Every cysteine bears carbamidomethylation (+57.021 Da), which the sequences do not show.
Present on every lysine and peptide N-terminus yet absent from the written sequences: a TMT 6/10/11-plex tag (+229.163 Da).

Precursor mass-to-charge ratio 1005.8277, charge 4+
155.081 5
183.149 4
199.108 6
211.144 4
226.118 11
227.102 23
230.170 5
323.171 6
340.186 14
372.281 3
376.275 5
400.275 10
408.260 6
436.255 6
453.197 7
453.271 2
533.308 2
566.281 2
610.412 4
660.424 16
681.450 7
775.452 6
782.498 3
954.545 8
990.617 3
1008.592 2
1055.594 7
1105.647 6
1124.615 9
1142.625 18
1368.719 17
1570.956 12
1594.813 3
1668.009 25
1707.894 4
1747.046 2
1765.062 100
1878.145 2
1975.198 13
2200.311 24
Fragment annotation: y1 +K = 376.28; y4 +GNI = 660.42; y5 +N(deam) = 775.45; y10 = 1570.96; y11 +P = 1668.01; y12 +P = 1765.06; y13 +L = 1878.15; y14 +P = 1975.20; y17 +PGA = 2200.31; b2 +GI = 400.28; b4 +PL = 610.41; b5 +A = 681.45; b6 +T = 782.50; b8 +GD = 954.55; b9 +T = 1055.59; b10 +S = 1142.63; b12 +PE = 1368.72; b14 +PE = 1594.81; b15 +L = 1707.89; y6-NH3^2 = 436.26; y12-H2O = 1747.05; b10-H2O = 1124.62; a2 = 372.28; PG internal = 155.08; IP-CO internal = 183.15; PE-CO internal = 199.11; IP internal = 211.14; PGA internal = 226.12; PE internal = 227.10; PGAP internal = 323.17; PEL internal = 340.19; PEPE internal = 453.20; PELL internal = 453.27; PGAPLP internal = 533.31; PEPEL internal = 566.28; whole tag = 230.17
Interpretation: GIPLATGDTSPEPELLPGAPLPPPKEVIN(deam)GNIK (very strong)
PTMs: deamidation on N29; Elemental formula: C175[13C]12H306N39[15N]3O54; Monoisotopic mass: 4019.2803 Da; Share of listed intensity explained: 96%; Cleavages seen: 19 of 32; Taxon: Homo sapiens; Order taken from the database: G1-I2, P3-L4, G7-D8, P11-E12, P13-E14, P17-A19, P24-I28, G30-I32

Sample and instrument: The sample was obtained from Homo sapiens. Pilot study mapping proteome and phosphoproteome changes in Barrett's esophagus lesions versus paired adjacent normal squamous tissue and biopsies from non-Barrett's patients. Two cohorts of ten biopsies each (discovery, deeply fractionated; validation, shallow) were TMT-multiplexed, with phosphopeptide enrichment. The sample: material: esophageal biopsy; multiplexed: Barrett's esophagus, paired adjacent normal and non-Barrett's control biopsies. Proteins were digested with trypsin. Measurements were performed with Q Exactive HF-X as the instrument. Charge deconvolution was applied to those fragments whose charge was readable.